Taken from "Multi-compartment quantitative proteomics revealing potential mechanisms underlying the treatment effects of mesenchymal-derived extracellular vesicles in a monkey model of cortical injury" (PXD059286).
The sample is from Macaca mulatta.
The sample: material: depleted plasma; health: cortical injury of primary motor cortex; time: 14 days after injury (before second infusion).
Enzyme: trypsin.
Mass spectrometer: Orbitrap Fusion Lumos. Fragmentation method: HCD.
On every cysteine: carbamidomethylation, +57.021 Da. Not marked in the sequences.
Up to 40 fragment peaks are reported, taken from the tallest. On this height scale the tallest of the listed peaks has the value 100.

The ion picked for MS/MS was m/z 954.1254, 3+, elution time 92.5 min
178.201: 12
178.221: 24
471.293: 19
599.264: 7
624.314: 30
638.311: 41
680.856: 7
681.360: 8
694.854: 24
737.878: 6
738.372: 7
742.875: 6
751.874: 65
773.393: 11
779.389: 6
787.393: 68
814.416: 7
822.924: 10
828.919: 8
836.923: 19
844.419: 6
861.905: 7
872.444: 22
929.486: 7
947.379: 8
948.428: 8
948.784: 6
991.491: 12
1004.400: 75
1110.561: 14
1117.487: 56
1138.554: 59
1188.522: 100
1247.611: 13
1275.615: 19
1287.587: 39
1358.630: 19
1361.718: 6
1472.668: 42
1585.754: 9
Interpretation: SSTSPDRIFFHLNAVALGD[Dehydrated]GGHYTCR [0.35]; or another sequence or form [0.65]
Measured neutral mass: 2859.354 Da
Annotation:
178.201: 12 = ?
178.221: 24 = ?
471.293: 19 = ?
599.264: 7 = y(4)
624.314: 30 = ?
638.311: 41 = b(11)++
680.856: 7 = ?
681.360: 8 = ?
694.854: 24 = b(12)++
737.878: 6 = ?
738.372: 7 = ?
742.875: 6 = b(13)-H2O++
751.874: 65 = b(13)++
773.393: 11 = ?
779.389: 6 = ?
787.393: 68 = b(14)++
814.416: 7 = ?
822.924: 10 = ?
828.919: 8 = ?
836.923: 19 = b(15)++
844.419: 6 = b(8)
861.905: 7 = y(16)++
872.444: 22 = b(16)++
929.486: 7 = ?
947.379: 8 = y(8)
948.428: 8 = ?
948.784: 6 = ?
991.491: 12 = b(9)
1004.400: 75 = y(9)
1110.561: 14 = a(10)
1117.487: 56 = y(10)
1138.554: 59 = b(10)
1188.522: 100 = y(11)
1247.611: 13 = a(11)
1275.615: 19 = b(11)
1287.587: 39 = y(12)
1358.630: 19 = y(13)
1361.718: 6 = ?
1472.668: 42 = y(14)
1585.754: 9 = y(15)